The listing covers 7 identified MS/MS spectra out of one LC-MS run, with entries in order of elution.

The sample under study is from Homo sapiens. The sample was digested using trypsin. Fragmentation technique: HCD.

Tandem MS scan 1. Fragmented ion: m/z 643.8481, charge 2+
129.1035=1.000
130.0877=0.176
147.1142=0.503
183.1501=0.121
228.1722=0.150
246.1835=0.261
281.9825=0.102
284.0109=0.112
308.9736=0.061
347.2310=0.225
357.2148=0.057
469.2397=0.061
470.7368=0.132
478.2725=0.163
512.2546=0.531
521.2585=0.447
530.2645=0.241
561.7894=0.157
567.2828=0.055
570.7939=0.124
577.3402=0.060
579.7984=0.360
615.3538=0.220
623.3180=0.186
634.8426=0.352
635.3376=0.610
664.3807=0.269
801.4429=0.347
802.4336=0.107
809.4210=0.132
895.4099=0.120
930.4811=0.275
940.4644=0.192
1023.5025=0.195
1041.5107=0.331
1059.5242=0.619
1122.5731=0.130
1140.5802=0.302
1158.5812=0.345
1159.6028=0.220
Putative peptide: KVEEHSVMTVK
Match confidence: 99%
Molecular formula: C55H95N15O18S | Error: +9.0 ppm | Share of listed intensity explained: 88% | Order not shown by the fragments: none
Fragment matches: {"y1-18": 129.1035, "y1-17": 130.0877, "y1": 147.1142, "b2": 228.1722, "y2": 246.1835, "y3": 347.2310, "b3": 357.2148, "b8^2": 470.7368, "y4": 478.2725, "b9-18^2": 512.2546, "b9^2": 521.2585, "y9^2": 530.2645, "b10-18^2": 561.7894, "b10^2": 570.7939, "y5": 577.3402, "y10^2": 579.7984, "b5": 623.3180, "parent-18^2": 634.8426, "parent-17^2": 635.3376, "y6": 664.3807, "y7": 801.4429, "b7": 809.4210, "y8": 930.4811, "b8": 940.4644, "b9-18": 1023.5025, "b9": 1041.5107, "y9": 1059.5242, "b10-18": 1122.5731, "b10": 1140.5802, "y10": 1158.5812}

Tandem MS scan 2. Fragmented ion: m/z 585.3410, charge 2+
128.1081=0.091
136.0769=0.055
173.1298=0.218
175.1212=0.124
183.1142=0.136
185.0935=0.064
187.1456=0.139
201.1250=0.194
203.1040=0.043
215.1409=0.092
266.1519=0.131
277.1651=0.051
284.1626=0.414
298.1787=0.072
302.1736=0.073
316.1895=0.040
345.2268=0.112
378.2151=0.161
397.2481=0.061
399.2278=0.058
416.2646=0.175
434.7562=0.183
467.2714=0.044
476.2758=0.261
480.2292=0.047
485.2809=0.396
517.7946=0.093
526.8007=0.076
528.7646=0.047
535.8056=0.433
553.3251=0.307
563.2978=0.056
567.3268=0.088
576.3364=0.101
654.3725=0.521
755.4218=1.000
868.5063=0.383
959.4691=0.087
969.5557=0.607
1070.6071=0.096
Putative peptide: VTTLTTHAGIR
Match confidence: 99%
Molecular formula: C50H88N16O16 | Error: +9.4 ppm | Share of listed intensity explained: 89% | Order not shown by the fragments: G9-I10
Fragment matches: {"a2": 173.1298, "y1": 175.1212, "b2-18": 183.1142, "TT-18 internal": 185.0935, "TL-28 internal": 187.1456, "b2": 201.1250, "TT internal": 203.1040, "TL internal": 215.1409, "y5^2": 277.1651, "b3-18": 284.1626, "TTL-18 internal": 298.1787, "b3": 302.1736, "TTL internal": 316.1895, "y3": 345.2268, "y7^2": 378.2151, "b4-18": 397.2481, "y4": 416.2646, "y8^2": 434.7562, "y9-18^2": 476.2758, "y9^2": 485.2809, "y10-18^2": 526.8007, "y10^2": 535.8056, "y5": 553.3251, "parent-18^2": 576.3364, "y6": 654.3725, "y7": 755.4218, "y8": 868.5063, "y9": 969.5557, "y10": 1070.6071}

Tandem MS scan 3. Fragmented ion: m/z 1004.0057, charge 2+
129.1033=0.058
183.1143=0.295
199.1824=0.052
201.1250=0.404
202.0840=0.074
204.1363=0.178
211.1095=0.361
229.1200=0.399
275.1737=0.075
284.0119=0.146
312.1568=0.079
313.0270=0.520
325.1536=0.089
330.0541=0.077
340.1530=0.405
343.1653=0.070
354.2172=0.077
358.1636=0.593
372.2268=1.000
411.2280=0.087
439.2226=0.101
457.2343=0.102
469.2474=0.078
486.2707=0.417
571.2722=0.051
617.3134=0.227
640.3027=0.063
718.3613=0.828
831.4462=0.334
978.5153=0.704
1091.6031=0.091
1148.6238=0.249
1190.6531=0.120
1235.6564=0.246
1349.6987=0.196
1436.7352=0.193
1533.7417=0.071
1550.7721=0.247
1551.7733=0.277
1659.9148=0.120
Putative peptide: EVEVNSNSGIFITMNPAGK
Match confidence: 99%
Molecular formula: C86H139N23O30S | Error: +9.4 ppm | Share of listed intensity explained: 85% | Order not shown by the fragments: E1-V2, G18-K19
Fragment matches: {"y1-18": 129.1033, "a2": 201.1250, "NS internal": 202.0840, "y2": 204.1363, "b2-18": 211.1095, "b2": 229.1200, "y3": 275.1737, "EVN-18 internal": 325.1536, "b3-18": 340.1530, "EVN internal": 343.1653, "y4-18": 354.2172, "b3": 358.1636, "y4": 372.2268, "b4-18": 439.2226, "b4": 457.2343, "y5-17": 469.2474, "y5": 486.2707, "b5": 571.2722, "y6": 617.3134, "b6-18": 640.3027, "y7": 718.3613, "y8": 831.4462, "y9": 978.5153, "y10": 1091.6031, "y11": 1148.6238, "y12": 1235.6564, "y13": 1349.6987, "y14": 1436.7352, "y15-17": 1533.7417, "y15": 1550.7721, "y15 M+1": 1551.7733}

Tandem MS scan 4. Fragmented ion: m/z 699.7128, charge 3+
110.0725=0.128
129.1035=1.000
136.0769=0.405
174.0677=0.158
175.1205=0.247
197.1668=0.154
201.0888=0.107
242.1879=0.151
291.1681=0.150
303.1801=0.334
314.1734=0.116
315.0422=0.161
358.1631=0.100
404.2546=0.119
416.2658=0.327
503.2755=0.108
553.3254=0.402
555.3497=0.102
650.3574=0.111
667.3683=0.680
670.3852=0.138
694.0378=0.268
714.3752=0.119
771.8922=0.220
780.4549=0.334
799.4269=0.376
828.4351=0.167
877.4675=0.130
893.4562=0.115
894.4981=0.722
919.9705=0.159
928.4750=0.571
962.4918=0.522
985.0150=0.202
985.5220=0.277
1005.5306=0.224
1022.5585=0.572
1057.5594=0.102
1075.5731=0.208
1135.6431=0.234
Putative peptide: KLAELDEYLQNLNHIQR
Match confidence: 99%
Molecular formula: C92H149N27O29 | Error: +7.2 ppm | Share of listed intensity explained: 81% | Order not shown by the fragments: A3-E4
Fragment matches: {"imm(H)": 110.0725, "imm(Y)": 136.0769, "y1": 175.1205, "AE internal": 201.0888, "b2": 242.1879, "y2": 303.1801, "LAE internal": 314.1734, "ELD internal": 358.1631, "y3": 416.2658, "y4": 553.3254, "b5": 555.3497, "y5": 667.3683, "b6": 670.3852, "parent-17^3": 694.0378, "y11^2": 714.3752, "y12^2": 771.8922, "y6": 780.4549, "b7": 799.4269, "y13^2": 828.4351, "y7-17": 877.4675, "y7": 894.4981, "y15-17^2": 919.9705, "y15^2": 928.4750, "b8": 962.4918, "y16^2": 985.0150, "y16^2 M+1": 985.5220, "y8-17": 1005.5306, "y8": 1022.5585, "b9-18": 1057.5594, "b9": 1075.5731, "y9": 1135.6431}

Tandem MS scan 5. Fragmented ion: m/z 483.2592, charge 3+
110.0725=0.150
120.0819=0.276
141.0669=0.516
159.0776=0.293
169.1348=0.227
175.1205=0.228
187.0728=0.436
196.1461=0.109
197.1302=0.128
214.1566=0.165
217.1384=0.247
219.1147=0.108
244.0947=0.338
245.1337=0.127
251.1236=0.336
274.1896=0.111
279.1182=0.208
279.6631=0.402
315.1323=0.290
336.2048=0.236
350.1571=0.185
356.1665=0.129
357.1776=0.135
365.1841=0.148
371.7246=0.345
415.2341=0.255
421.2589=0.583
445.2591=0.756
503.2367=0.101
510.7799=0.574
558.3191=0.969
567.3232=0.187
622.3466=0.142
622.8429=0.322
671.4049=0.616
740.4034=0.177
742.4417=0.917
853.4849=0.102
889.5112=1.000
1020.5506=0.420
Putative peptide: ADQLMFALHFVR
Match confidence: 99%
Molecular formula: C67H102N18O16S | Error: +8.0 ppm | Share of listed intensity explained: 83% | Order not shown by the fragments: A1-D2
Fragment matches: {"imm(H)": 110.0725, "imm(F)": 120.0819, "a2": 159.0776, "y1": 175.1205, "b2": 187.0728, "LM-28 internal": 217.1384, "FA internal": 219.1147, "DQ internal": 244.0947, "LM internal": 245.1337, "MF-28 internal": 251.1236, "y2": 274.1896, "MF internal": 279.1182, "y4^2": 279.6631, "b3": 315.1323, "y5^2": 336.2048, "MFA internal": 350.1571, "DQL internal": 357.1776, "y6^2": 371.7246, "y3": 421.2589, "y7^2": 445.2591, "y8^2": 510.7799, "y4": 558.3191, "y9^2": 567.3232, "y10-17^2": 622.8429, "y5": 671.4049, "y6": 742.4417, "y7": 889.5112, "y8": 1020.5506}

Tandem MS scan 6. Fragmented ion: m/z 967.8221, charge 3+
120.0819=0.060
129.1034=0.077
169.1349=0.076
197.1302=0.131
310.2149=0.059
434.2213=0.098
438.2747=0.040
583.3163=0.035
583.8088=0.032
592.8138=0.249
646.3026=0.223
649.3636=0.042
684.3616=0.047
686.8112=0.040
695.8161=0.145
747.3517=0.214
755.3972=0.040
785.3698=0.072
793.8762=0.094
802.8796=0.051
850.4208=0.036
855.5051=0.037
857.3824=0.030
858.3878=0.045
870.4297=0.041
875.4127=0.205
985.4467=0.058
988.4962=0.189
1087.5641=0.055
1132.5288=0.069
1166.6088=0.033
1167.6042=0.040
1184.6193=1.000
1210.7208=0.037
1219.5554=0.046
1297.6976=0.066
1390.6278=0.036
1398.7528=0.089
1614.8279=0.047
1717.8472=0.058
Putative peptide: KPEDLTADDFSNGLTLPVIQTPDMQR
Match confidence: 99%
Molecular formula: C125H201N33O44S | Error: +7.5 ppm | Share of listed intensity explained: 92% | Order not shown by the fragments: K1-L5, N12-G13, P22-D23, M24-R26
Fragment matches: {"imm(F)": 120.0819, "PV-28 internal": 169.1349, "PV internal": 197.1302, "LPV internal": 310.2149, "y3": 434.2213, "PVIQ internal": 438.2747, "b5": 583.3163, "y10-18^2": 583.8088, "y10^2": 592.8138, "y5": 646.3026, "b6": 684.3616, "b13-18^2": 686.8112, "b13^2": 695.8161, "y6": 747.3517, "b7": 755.3972, "b15-18^2": 793.8762, "b15^2": 802.8796, "b16-18^2": 850.4208, "y7-17": 858.3878, "b8": 870.4297, "y7": 875.4127, "b9": 985.4467, "y8": 988.4962, "y9": 1087.5641, "b10": 1132.5288, "y10-18": 1166.6088, "y10-17": 1167.6042, "y10": 1184.6193, "b11": 1219.5554, "y11": 1297.6976, "b13": 1390.6278, "y12": 1398.7528, "b16": 1717.8472}

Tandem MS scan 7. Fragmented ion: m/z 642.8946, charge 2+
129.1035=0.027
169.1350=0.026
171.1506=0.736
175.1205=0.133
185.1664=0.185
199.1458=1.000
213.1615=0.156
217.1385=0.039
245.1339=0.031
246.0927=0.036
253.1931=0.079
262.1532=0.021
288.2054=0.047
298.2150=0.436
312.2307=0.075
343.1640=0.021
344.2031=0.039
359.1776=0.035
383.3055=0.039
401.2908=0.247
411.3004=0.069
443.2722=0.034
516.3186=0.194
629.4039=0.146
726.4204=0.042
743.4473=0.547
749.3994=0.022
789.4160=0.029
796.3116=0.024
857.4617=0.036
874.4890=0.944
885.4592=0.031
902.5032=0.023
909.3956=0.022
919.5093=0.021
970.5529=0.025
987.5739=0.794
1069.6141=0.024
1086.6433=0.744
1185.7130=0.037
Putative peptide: VVVLMNIDLLR
Match confidence: 99%
Molecular formula: C58H105N15O15S | Error: +8.6 ppm | Share of listed intensity explained: 96% | Order not shown by the fragments: none
Fragment matches: {"a2": 171.1506, "y1": 175.1205, "VL-28 internal": 185.1664, "b2": 199.1458, "VL internal": 213.1615, "LM-28 internal": 217.1385, "LM internal": 245.1339, "MN internal": 246.0927, "y2": 288.2054, "b3": 298.2150, "VVL internal": 312.2307, "NID internal": 343.1640, "VLM internal": 344.2031, "LMN internal": 359.1776, "a4": 383.3055, "y3": 401.2908, "b4": 411.3004, "VVLM internal": 443.2722, "y4": 516.3186, "y5": 629.4039, "y6-17": 726.4204, "y6": 743.4473, "y7-17": 857.4617, "y7": 874.4890, "y8-17": 970.5529, "y8": 987.5739, "y9-17": 1069.6141, "y9": 1086.6433, "y10": 1185.7130}